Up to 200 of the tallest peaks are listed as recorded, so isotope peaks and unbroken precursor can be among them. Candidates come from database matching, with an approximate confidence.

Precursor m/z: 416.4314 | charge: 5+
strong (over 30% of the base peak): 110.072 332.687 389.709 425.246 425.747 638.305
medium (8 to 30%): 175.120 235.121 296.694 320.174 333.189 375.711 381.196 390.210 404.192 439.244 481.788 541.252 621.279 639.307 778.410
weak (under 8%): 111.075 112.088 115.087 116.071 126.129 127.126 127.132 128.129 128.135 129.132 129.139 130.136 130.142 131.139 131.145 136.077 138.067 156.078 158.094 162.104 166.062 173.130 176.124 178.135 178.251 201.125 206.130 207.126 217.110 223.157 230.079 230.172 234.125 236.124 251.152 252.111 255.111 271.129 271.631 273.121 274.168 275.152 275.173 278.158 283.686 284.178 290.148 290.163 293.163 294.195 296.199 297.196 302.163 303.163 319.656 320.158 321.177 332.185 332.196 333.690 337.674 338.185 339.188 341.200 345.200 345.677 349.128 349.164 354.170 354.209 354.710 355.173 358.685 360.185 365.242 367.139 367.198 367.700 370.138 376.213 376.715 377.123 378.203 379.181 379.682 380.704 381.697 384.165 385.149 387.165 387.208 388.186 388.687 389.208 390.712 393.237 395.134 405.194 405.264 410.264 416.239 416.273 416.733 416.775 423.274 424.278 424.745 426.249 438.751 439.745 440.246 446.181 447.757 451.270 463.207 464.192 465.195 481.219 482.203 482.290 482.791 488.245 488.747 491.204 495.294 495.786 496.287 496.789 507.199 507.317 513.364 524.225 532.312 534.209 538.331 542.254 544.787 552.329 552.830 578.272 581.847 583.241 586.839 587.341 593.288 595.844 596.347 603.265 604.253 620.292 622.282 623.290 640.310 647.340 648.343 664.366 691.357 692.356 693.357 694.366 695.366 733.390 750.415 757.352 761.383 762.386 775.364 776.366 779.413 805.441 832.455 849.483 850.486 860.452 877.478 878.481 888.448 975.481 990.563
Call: [TMT6plex]-YRDNVILSLHPHNDR
Assignment confidence: near certain
Other candidates: none close
Precursor mass error: +8.9 ppm
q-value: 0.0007
Residues the ladder does not order: none
Explained peaks:
638.31	y5+
389.71	b4++
110.07	H immonium
332.69	b3++
639.31	y5+ iso1
390.21	b4++ iso1
175.12	y1+
235.12	int HP
439.24	b5++
541.25	y4+
333.19	b3++ iso1
320.17	int SLH-H2O
404.19	y3+
621.28	y5-NH3+
778.41	b4+
381.20	b4-NH3++
319.66	y5++
338.19	int SLH
379.18	y6-H2O++
775.36	y6+
849.48	a5+
495.79	b6++
173.13	int LS-CO
439.75	b5++ iso1
647.34	b3-NH3+
251.15	int LH
271.13	y4++
877.48	b5+
388.19	y6++
464.19	int PHND
761.38	b4-NH3+
223.16	int LH-CO
524.23	y4-NH3+
275.17	b2++
207.13	int HP-CO
387.17	y3-NH3+
252.11	int HN
130.14	reporter
129.14	reporter
129.13	reporter
131.14	reporter
130.14	reporter
390.71	b4++ iso2
542.25	y4+ iso1
496.29	b6++ iso1
381.70	b4-NH3++ iso1
290.15	y2+
367.14	int HND
620.29	y5-H2O+
622.28	y5-NH3+ iso1
111.08	H immonium iso1
532.31	b2-NH3+
488.25	y8++
131.15	reporter
230.17	whole tag
640.31	y5+ iso2
320.16	y5++ iso1
128.13	reporter
158.09	y1-NH3+
127.13	reporter
779.41	b4+ iso1
878.48	b5+ iso1
201.13	int LS
128.14	reporter
349.16	int PHN
393.24	b1+
333.69	b3++ iso2
850.49	a5+ iso1
776.37	y6+ iso1
379.68	y6-H2O++ iso1
762.39	b4-NH3+ iso1
552.33	b7++
975.48	y8+
451.27	int LSLH
273.12	y2-NH3+
586.84	b8-H2O++
648.34	b3-NH3+ iso1
236.12	int HP iso1
664.37	b3+
126.13	reporter
388.69	y6++ iso1
860.45	b5-NH3+
230.08	int DN
112.09	R-NH3 immonium
750.42	a4+
595.84	b8++
544.79	y9++
127.13	reporter
176.12	y1+ iso1
405.19	y3+ iso1
321.18	int SLH-H2O iso1
888.45	y7+
587.34	b8-H2O++ iso1
488.75	y8++ iso1
380.70	b4-H2O++
339.19	int SLH iso1
596.35	b8++ iso1
757.35	y6-H2O+
552.83	b7++ iso1
990.56	b6+
136.08	Y immonium
496.79	b6++ iso2
271.63	y4++ iso1
440.25	b5++ iso2
365.24	a1+
623.29	y5-NH3+ iso2
465.20	int PHND iso1

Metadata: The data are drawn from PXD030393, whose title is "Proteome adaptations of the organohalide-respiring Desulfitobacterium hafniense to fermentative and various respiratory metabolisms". The sample was taken from Desulfitobacterium hafniense DCB-2. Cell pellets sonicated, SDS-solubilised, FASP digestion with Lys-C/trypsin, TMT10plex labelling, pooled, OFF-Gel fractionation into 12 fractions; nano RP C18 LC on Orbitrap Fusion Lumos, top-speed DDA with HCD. Sample details: strain: DCB-2; material: cells; extract: OFF-Gel peptide fraction; fraction: 10. Proteolysis was carried out with trypsin. Instrument used: Orbitrap Fusion Lumos. Fragmentation used: HCD.